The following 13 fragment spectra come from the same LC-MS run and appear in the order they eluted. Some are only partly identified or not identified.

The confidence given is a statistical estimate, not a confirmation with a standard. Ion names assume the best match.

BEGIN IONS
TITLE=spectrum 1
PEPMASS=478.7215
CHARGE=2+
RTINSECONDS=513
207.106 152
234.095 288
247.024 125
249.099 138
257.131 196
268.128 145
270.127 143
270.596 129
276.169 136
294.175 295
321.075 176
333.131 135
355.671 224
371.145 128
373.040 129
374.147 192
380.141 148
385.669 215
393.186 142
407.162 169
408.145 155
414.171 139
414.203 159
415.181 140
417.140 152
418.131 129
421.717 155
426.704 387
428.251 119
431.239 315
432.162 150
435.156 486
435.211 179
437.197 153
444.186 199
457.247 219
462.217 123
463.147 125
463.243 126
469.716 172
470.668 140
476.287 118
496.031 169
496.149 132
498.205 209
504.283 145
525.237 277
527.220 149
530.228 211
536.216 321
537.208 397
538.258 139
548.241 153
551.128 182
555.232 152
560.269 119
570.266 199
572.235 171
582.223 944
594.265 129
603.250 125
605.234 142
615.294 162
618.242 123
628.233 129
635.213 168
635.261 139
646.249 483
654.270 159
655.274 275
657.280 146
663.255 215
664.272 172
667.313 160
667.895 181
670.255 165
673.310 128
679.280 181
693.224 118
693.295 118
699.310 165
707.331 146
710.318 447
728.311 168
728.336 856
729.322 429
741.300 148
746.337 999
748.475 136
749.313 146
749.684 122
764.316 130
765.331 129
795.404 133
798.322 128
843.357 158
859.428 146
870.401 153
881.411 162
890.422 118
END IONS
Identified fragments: no ion series assigned
Sequences that fit: unassigned

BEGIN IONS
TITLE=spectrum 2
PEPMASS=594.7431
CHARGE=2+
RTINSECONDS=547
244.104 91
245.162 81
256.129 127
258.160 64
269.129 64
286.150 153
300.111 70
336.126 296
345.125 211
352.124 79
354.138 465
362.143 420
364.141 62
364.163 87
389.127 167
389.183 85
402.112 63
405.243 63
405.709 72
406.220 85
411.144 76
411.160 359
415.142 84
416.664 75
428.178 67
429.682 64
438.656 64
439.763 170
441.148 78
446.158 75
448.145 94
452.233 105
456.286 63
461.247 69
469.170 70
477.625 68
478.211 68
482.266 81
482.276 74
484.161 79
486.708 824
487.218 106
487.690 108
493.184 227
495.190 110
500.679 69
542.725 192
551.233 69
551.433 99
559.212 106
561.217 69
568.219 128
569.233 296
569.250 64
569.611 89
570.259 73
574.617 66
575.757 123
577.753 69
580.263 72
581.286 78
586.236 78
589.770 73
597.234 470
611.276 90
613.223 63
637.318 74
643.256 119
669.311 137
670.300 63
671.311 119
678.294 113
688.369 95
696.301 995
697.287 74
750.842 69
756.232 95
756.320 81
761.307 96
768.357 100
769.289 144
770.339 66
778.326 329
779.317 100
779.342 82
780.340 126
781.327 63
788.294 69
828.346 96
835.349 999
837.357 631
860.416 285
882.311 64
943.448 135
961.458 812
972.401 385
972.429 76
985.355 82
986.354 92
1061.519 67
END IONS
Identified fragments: no ion series assigned
Sequences that fit: unknown

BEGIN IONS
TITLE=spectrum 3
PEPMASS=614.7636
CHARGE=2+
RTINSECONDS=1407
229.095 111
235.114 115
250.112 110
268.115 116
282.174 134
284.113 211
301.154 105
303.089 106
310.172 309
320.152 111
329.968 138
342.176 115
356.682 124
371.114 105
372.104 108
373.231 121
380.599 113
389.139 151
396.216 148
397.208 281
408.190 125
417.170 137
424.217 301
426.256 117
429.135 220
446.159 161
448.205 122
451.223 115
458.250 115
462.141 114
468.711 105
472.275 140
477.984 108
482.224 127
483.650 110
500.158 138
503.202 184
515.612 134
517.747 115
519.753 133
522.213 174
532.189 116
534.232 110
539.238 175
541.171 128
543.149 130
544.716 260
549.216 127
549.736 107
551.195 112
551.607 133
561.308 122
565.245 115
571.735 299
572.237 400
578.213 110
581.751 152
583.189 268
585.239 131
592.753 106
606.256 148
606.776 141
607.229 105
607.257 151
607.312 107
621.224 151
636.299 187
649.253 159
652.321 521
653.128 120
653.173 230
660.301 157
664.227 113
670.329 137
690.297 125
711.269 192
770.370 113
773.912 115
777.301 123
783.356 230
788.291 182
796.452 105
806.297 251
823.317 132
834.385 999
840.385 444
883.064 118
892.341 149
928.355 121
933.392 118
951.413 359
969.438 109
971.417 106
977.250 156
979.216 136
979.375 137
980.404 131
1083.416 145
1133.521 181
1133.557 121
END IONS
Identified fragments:
mz,ion
310.17,y2+ +YK
424.22,y3+ +N
539.24,y4+ +D
652.32,y5+ +I
783.36,y6+ +M
840.39,y7+ +G
951.41,y8+ +E(-h2o)
389.14,b3+ +NYE(-h2o)
446.16,b4+ +G
690.30,b6+ +MI
522.21,y4-NH3+
933.39,y8-H2O+
549.22,y9-NH3++
429.14,b4-NH3+
788.29,b7-NH3+
250.11,a2+
606.26,parent-NH3++
Sequences that fit: {"NYE(-h2o)GMIDNYK": "90%"}
Modified residues: dehydration on E3; Formula: C54H77N13O18S; Backbone bonds with an ion: 7 of 9

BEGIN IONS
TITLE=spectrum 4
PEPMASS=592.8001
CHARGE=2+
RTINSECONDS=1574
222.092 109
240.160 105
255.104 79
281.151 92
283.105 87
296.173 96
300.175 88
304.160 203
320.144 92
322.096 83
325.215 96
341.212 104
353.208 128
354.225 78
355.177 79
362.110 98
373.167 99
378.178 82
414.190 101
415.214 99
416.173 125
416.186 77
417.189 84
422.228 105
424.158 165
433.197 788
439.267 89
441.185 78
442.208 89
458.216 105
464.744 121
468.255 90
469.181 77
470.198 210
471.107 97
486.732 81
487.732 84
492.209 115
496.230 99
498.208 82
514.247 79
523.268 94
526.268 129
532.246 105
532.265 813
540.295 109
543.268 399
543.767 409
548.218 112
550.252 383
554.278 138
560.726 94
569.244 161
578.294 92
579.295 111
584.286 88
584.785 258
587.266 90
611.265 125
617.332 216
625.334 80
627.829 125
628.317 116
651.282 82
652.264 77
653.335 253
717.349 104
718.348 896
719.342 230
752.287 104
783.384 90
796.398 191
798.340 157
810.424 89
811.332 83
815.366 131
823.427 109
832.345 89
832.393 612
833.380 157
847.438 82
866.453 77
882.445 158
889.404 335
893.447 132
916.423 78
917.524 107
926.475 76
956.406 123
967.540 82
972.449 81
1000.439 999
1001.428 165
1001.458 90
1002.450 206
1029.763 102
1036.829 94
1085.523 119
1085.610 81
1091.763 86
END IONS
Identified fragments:
mz,ion
304.16,y2+ +ER
433.20,y3+ +E
532.27,y4+ +V
718.35,y5+ +W
832.39,y6+ +N
889.40,y7+ +G
972.45,y8+ +T(-h2o)
486.73,y8++
1085.52,y9+ +L
543.27,y9++
653.34,b6+
416.17,y3-NH3+
815.37,y6-NH3+
584.29,parent-NH3++
441.19,int T(-h2o)GNW
543.77,y9++ iso1
Sequences that fit: {"VLT(-h2o)GNWVEER": "90%"}
Modified residues: dehydration on T3; Formula: C53H81N15O16; Backbone bonds with an ion: 8 of 9

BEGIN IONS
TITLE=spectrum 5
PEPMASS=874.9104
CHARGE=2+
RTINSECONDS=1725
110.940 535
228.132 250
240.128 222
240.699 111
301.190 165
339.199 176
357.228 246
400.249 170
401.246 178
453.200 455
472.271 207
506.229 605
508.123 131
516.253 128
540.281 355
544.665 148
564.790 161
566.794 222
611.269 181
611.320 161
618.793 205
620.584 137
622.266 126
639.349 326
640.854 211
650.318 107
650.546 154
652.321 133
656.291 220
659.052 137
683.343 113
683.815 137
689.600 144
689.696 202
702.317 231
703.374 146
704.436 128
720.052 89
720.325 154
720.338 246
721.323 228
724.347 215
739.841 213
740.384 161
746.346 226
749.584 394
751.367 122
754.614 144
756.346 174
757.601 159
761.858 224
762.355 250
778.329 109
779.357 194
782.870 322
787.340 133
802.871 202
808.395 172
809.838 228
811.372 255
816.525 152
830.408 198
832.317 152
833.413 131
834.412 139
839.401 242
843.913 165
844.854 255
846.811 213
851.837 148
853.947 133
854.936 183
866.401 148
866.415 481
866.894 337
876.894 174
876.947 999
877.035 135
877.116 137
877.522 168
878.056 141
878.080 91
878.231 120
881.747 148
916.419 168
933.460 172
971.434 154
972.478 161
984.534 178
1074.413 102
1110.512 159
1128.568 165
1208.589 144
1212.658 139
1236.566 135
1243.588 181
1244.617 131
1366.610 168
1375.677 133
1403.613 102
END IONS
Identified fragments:
mz,ion
506.23,y4+
720.34,y6+ +VD
833.41,y7+ +L
1236.57,y10+ +HEH
618.79,y10++
839.40,y15++
228.13,b3+ +AGV
650.32,b7+
779.36,b8+ +E
916.42,b9+ +H
1128.57,b11+ +LV
564.79,b11++
1243.59,b12+ +D
1403.61,b13+ +C(cam)
702.32,b13++
830.41,y15-H2O++
751.37,a8+
866.42,parent-NH3++
834.41,y7+ iso1
Sequences that fit: {"AGVGVEHEHLVDC(cam)AQK": "99%"}
Modified residues: carbamidomethylation on C13; Formula: C73H117N23O25S; Backbone bonds with an ion: 10 of 15

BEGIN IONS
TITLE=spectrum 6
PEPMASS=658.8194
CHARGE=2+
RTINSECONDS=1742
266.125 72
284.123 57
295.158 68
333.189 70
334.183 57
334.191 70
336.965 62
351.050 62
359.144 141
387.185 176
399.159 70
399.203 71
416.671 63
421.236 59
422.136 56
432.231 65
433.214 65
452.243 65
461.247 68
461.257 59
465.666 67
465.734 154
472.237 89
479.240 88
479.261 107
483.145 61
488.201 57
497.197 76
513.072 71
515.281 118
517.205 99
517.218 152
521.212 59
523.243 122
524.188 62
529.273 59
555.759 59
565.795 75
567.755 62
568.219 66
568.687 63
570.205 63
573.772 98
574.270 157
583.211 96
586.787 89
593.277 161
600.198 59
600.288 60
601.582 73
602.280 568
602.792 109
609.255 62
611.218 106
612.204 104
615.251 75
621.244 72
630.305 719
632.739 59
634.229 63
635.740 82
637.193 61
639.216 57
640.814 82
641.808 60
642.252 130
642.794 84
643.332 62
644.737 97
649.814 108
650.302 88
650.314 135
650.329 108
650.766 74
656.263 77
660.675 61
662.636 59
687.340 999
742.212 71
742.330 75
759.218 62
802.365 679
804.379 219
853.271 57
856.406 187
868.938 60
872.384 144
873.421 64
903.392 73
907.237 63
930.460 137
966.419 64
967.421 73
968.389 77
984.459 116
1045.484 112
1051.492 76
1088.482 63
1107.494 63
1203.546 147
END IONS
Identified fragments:
mz,ion
333.19,y2+ +WK
461.25,y3+ +Q
687.34,y5+ +PE
802.37,y6+ +D
930.46,y7+ +K
465.73,y7++
1045.48,y8+ +D
523.24,y8++
573.77,y9++ +T
1203.55,y10+ +G
602.28,y10++
387.19,b4+
515.28,b5+ +K
630.31,b6+ +D
856.41,b8+ +PE
984.46,b9+ +Q
593.28,y10-H2O++
967.42,b9-NH3+
649.81,parent-H2O++
650.31,parent-NH3++
Sequences that fit: {"IGTDKDPEQWK": "99%"}
Modified residues: none; Formula: C58H89N15O20; Backbone bonds with an ion: 8 of 10

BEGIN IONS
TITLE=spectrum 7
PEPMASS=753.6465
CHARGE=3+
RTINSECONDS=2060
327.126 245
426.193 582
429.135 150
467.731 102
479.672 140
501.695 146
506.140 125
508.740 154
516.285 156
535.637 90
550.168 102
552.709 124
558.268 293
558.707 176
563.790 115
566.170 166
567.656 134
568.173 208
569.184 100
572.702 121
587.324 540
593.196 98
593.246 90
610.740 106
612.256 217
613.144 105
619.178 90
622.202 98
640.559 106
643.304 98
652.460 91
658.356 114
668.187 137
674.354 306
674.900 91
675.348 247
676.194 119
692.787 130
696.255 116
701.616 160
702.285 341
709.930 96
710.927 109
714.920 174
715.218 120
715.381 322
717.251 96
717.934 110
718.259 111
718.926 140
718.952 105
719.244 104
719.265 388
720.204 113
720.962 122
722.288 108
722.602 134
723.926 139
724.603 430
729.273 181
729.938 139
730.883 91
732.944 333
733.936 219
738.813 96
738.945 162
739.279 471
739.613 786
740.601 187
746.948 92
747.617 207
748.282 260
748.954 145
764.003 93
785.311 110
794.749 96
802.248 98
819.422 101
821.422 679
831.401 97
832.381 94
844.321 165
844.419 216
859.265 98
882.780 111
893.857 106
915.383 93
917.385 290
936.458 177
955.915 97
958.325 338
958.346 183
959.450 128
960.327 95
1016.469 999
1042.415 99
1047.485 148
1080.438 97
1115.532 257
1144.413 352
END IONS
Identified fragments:
mz,ion
587.32,y5+
658.36,y6+ +A
715.38,y7+ +G
844.42,y8+ +E
959.45,y9+ +D
1016.47,y10+ +G
508.74,y10++
1115.53,y11+ +V
558.27,y11++
917.39,y16++
701.62,y19+++ +T(-h2o)GE
1080.44,y20++ +G
426.19,b5+
958.35,b9+
1144.41,b10+ +W
327.13,int GT(-h2o)GE
Sequences that fit: {"VGT(-h2o)GEPC(cam)C(cam)DWVGDEGAGHFVK": "55%", "VGTGE(-h2o)PC(cam)C(cam)DWVGDEGAGHFVK": "30%", "something unlisted": "15%"}

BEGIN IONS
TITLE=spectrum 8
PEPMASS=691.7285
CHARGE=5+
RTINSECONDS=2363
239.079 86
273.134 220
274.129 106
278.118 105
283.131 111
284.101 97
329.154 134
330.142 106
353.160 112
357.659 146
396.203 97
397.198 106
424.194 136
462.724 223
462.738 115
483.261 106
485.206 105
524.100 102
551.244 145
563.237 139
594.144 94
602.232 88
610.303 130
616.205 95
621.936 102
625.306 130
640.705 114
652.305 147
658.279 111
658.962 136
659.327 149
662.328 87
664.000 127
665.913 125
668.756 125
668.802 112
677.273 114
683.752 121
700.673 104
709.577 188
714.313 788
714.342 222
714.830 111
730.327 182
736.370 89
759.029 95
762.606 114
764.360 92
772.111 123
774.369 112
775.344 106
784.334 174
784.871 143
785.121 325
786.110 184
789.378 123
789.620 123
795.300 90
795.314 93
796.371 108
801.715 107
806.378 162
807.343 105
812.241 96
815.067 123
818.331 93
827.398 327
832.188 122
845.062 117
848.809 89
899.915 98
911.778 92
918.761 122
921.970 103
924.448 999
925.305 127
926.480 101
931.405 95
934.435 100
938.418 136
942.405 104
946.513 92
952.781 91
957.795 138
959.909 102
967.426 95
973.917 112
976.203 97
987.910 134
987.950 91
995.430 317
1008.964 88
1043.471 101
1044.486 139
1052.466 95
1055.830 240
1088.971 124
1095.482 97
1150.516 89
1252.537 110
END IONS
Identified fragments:
mz,ion
551.24,y5+
714.31,y6+ +Y
357.66,y6++
827.40,y7+ +I
462.74,y8++ +P
759.03,y20+++
924.45,b9+
462.72,b9++
995.43,b18++
1052.47,b19++ +N
801.72,b22+++ +ADL
329.15,y3-H2O+
330.14,y3-NH3+
806.38,y14-NH3++
284.10,b2-NH3+
1043.47,b19-H2O++
273.13,a2+
Sequences that fit: {"NWAGTGHSLQQVTGHDHYNADLKPIYGFN(deam)GR": "50%", "something unlisted": "50%"}

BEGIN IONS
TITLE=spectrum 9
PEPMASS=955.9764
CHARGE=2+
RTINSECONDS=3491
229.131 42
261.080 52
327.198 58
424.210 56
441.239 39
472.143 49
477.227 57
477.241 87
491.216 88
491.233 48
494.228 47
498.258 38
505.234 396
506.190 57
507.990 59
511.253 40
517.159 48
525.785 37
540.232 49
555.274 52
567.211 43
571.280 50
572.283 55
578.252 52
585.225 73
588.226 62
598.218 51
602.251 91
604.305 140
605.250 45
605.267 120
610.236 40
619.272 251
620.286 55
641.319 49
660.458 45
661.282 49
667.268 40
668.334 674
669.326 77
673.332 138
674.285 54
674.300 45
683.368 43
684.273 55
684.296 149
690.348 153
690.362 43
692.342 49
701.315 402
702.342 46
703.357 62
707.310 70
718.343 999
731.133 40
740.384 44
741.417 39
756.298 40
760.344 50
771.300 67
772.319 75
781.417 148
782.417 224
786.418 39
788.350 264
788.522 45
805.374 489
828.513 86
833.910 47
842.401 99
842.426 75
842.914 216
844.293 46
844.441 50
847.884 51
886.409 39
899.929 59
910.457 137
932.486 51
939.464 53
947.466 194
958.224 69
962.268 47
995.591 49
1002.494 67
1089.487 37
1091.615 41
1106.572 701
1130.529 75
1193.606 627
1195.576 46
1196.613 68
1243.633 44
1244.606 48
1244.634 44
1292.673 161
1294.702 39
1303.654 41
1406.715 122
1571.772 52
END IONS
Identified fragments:
mz,ion
424.21,y4+
571.28,y5+ +F
668.33,y6+ +P
781.42,y7+ +L
910.46,y8+ +E
1106.57,y10+ +PV
1193.61,y11+ +S
1292.67,y12+ +V
1406.72,y13+ +N
505.23,b4+
619.27,b5+ +N
718.34,b6+ +V
805.37,b7+ +S
1130.53,b10+ +PVE
602.25,b5-NH3+
701.32,b6-NH3+
788.35,b7-NH3+
477.24,a4+
690.35,a6+
947.47,parent-NH3++
491.22,int NYNV
506.19,int NNYN
683.37,int PVELPF
Sequences that fit: {"INNYNVSPVELPFGGYK": "99%"}
Modified residues: none; Formula: C89H131N21O26; Backbone bonds with an ion: 9 of 16

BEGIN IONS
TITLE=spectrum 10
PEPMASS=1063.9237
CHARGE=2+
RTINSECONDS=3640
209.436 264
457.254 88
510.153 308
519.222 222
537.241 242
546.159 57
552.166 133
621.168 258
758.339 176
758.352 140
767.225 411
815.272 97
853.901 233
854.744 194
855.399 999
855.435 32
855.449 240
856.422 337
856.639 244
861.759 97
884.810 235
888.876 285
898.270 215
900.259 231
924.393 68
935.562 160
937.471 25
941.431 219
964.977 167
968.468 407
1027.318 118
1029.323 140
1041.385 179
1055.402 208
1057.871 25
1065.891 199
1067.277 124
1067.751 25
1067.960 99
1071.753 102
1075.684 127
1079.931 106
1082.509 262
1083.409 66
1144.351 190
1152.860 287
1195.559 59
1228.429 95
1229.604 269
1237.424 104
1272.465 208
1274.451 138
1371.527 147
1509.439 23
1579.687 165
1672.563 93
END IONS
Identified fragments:
mz,ion
457.25,y4+
758.35,y6+ +WD
855.40,y7+ +P
1229.60,y10+ +FNI
767.23,b7+
898.27,b8+ +M
1272.47,b11+ +FNI
1027.32,b9-H2O+
Sequences that fit: {"MC(cam)GSDSEMFNIPWDNPAR": "45%", "something unlisted": "55%"}

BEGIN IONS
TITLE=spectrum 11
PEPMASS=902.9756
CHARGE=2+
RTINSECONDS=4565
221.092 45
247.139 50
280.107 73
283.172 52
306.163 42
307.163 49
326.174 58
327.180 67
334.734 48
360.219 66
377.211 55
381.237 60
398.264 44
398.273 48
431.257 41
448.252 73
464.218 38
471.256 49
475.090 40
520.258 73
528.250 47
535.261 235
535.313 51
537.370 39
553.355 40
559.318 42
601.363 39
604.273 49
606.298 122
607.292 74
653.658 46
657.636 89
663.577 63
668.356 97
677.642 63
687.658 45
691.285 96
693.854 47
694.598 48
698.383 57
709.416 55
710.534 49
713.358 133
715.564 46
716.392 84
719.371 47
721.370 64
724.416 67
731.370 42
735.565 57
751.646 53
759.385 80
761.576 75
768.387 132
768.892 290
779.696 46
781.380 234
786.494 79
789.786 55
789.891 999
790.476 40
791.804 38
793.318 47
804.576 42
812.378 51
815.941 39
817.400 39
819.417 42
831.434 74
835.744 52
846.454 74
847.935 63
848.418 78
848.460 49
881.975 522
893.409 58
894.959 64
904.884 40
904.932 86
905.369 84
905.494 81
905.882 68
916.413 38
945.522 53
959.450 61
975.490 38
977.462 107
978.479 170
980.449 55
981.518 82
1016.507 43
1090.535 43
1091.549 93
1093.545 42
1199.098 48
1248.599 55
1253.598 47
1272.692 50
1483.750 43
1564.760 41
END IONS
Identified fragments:
mz,ion
306.16,y2+ +MR
535.26,y4+ +TQ
606.30,y5+ +A
719.37,y6+ +I
848.42,y7+ +E
977.46,y8+ +E
1090.54,y9+ +L
1253.60,y10+ +Y
789.89,y13++ +PGK(carb)
846.45,y14++ +L
815.94,b14++
959.45,y8-H2O+
781.38,y13-NH3++
535.31,b5-NH3+
698.38,b6-NH3+
448.25,int K(carb)YL
731.37,int PGK(carb)YLE
Sequences that fit: {"ILPGK(carb)YLEEIATQMR": "85%", "something unlisted": "15%"}
Modified residues: carbamylation on K5; Formula: C80H133N21O24S; Backbone bonds with an ion: 11 of 14

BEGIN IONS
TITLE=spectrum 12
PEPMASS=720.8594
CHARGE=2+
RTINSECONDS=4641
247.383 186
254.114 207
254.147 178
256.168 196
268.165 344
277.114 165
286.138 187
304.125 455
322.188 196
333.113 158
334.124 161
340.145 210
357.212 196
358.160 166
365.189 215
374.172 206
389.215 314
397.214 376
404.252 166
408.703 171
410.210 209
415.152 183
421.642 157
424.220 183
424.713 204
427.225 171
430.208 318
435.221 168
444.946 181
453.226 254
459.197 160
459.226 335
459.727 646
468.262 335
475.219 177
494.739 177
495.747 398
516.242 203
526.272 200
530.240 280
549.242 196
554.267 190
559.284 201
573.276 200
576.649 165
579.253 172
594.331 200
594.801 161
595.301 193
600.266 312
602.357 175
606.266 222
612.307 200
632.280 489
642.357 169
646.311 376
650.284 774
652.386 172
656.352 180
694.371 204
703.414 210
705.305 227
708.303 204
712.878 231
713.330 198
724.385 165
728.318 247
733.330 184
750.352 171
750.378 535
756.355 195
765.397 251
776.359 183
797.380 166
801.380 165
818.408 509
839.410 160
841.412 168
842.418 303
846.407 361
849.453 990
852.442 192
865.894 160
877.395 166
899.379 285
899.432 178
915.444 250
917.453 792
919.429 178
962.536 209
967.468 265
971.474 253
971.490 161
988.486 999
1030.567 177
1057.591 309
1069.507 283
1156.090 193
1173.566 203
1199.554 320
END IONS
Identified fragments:
mz,ion
340.15,y3+ +SSF
453.23,y4+ +L
595.30,y6+ +AA
694.37,y7+ +V
389.22,b4+
650.28,b6+ +TC(cam)
846.41,b8+ +PV
917.45,b9+ +A
988.49,b10+ +A
435.22,y4-H2O+
632.28,b6-H2O+
899.43,b9-H2O+
818.41,a8+
Sequences that fit: {"LFGATC(cam)PVAALSSF": "99%"}
Modified residues: carbamidomethylation on C6; Formula: C66H101N15O19S; Backbone bonds with an ion: 7 of 13

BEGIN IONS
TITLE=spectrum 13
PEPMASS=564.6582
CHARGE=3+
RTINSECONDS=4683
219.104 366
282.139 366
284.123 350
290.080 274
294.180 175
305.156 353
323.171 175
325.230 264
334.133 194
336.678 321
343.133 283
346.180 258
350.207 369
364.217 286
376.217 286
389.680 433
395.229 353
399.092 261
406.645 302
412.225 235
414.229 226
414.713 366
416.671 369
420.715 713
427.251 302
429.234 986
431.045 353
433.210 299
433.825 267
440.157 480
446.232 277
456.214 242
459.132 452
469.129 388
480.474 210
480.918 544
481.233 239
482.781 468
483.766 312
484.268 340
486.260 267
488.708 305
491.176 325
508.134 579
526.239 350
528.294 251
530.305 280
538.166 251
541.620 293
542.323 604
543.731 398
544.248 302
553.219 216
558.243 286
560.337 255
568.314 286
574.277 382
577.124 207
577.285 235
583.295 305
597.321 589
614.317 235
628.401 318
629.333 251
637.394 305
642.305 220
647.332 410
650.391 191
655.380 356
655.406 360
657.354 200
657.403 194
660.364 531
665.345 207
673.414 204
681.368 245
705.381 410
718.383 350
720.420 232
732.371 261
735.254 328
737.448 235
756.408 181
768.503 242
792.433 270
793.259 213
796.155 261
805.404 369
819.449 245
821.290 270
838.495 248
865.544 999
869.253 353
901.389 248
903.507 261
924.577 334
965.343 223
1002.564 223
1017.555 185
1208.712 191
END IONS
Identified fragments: no ion series assigned
Sequences that fit: none found

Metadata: The sample: organism: Macaca fascicularis; material: sperm. Proteins were cut into peptides with trypsin. Instrument for these spectra: timsTOF Pro.